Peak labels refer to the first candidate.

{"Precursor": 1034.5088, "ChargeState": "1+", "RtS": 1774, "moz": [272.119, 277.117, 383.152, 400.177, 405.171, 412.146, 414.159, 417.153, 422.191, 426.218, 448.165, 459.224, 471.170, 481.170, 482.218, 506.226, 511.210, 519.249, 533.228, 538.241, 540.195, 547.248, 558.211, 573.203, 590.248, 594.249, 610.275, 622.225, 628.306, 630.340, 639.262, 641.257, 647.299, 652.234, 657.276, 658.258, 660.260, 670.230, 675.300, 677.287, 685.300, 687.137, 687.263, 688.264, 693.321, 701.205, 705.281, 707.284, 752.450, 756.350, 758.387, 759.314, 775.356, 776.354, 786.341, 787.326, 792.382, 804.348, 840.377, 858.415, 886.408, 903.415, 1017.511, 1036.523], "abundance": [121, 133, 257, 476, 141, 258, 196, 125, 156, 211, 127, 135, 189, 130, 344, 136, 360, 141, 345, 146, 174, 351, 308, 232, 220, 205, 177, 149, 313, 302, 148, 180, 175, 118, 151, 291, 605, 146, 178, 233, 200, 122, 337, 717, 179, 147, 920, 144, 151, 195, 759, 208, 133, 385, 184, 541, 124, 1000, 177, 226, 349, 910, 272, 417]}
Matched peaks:
630.340 → y6
758.387 → y7 +Q
277.117 → b2 +FE
405.171 → b3 +Q
533.228 → b4 +Q
590.248 → b5 +G
705.281 → b6 +D
804.348 → b7 +V
903.415 → b8 +V
687.263 → b6-H2O
688.264 → b6-NH3
786.341 → b7-H2O
787.326 → b7-NH3
886.408 → b8-NH3
677.287 → a6
776.354 → a7
272.119 → GDV internal
400.177 → QGDV internal
Putative peptide: FEQQGDVVL, high
Monoisotopic mass: 1033.5080 Da
Matched intensity: 46%
Bond coverage: 7 of 8
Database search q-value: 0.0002
Species: Homo sapiens

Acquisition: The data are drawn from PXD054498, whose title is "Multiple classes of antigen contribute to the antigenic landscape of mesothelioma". The specimen is from Homo sapiens. Conditions of this sample: material: pleural effusion cells; clinical group: epithelioid malignant pleural mesothelioma; extract: HLA class I peptides (W6/32 immunoprecipitation). The samples were not digested with a protease. The instrument in this experiment was Bruker Daltonics timsTOF series.